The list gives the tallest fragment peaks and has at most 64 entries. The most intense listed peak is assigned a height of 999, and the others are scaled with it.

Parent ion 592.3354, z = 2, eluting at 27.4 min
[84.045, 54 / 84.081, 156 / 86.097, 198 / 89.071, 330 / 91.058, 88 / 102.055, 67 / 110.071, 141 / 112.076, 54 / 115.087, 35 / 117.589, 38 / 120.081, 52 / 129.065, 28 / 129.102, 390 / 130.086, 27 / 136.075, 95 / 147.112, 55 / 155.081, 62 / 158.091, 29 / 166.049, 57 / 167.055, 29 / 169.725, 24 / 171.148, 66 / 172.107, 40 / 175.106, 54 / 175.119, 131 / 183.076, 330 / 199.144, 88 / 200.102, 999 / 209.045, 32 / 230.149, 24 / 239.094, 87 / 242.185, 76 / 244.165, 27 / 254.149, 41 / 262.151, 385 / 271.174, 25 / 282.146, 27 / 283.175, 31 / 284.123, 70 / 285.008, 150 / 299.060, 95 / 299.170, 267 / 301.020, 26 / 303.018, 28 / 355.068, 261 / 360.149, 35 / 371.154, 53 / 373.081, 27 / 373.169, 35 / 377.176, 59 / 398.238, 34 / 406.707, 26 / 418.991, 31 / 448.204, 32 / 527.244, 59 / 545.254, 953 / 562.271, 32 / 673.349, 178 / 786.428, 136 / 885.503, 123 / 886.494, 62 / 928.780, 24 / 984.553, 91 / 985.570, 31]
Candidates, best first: {"AQVVLKPGES(+27.99)K": "85%", "other": "15%"}
PTMs: formylation on S10
Chemical formula: C52H90N14O17
Calculated mass: 1182.6608 Da
Error: -3.9 ppm
Backbone bonds with an ion: 7 of 10
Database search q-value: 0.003
Taxon: Nitrospira moscoviensis
Neutral mass: 1182.656 Da
What each peak is: {"84.05": "immonium E-H2O", "84.08": "immonium K-NH3", "86.10": "immonium L/I", "102.06": "immonium E", "129.10": "y1-H2O", "130.09": "y1-NH3", "147.11": "y1", "155.08": "internal-PG", "171.15": "internal-VV-CO", "172.11": "a2", "183.08": "b2-NH3", "199.14": "internal-VV", "200.10": "b2", "242.19": "internal-LK", "271.17": "a3", "282.15": "b3-NH3", "283.18": "internal-KPG", "284.12": "internal-PGE", "299.17": "b3", "373.17": "y3-H2O", "398.24": "b4", "448.20": "y4", "527.24": "y5-H2O", "545.25": "y5", "673.35": "y6", "786.43": "y7", "885.50": "y8"}

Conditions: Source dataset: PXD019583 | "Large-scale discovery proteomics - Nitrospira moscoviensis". The sample analysed here came from Nitrospira moscoviensis. Sample conditions: run type: fraction series; strain: M-1; genome: NZ_CP011801.1; material: cells; medium: NOB mineral salts medium with nitrite; setting: membrane bioreactor, steady state; extract: soluble protein fraction, high pH reversed-phase fractionated; fraction: high pH fraction 3. Digestion was done with trypsin. These spectra were measured on Q Exactive.